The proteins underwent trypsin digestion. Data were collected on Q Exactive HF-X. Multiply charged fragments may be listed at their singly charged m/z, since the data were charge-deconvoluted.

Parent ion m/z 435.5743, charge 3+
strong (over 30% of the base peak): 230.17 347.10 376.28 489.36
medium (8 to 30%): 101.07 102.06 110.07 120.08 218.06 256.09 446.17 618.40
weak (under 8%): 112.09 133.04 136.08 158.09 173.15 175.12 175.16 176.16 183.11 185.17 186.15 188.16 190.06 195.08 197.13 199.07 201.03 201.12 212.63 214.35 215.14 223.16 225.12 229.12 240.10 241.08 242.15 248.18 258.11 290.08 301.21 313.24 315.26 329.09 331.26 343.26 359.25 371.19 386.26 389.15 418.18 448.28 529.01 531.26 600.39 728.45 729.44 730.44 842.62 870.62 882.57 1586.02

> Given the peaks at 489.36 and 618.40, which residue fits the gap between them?
Delta = 129.04; match: glutamate (E) (residue mass 129.04).

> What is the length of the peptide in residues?
Its length is 9 residues.

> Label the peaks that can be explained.
- 376.28: y1
- 489.36: y2
- 618.40: y3
- 218.06: b2
- 347.10: b3
- 446.17: b4
- 359.25: y1-NH3
- 600.39: y3-H2O
- 728.45: y4-H2O
- 729.44: y4-NH3
- 329.09: b3-H2O
- 190.06: a2
- 418.18: a4
- 201.12: int(EV-CO)
- 229.12: int(EV)
- 240.10: int(QE-H2O)
- 242.15: int(IQ)
- 258.11: int(QE)
- 290.08: int(C[Carbamidomethyl]E)
- 371.19: int(IQE)
- 389.15: int(C[Carbamidomethyl]EV)
- 101.07: imm(Q)
- 102.06: imm(E)
- 133.04: imm(C(cam))
- 230.17: cleaved tag

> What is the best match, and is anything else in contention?
GC[Carbamidomethyl]EVIQEIK[TMT6plex]
Chance of being right: 99%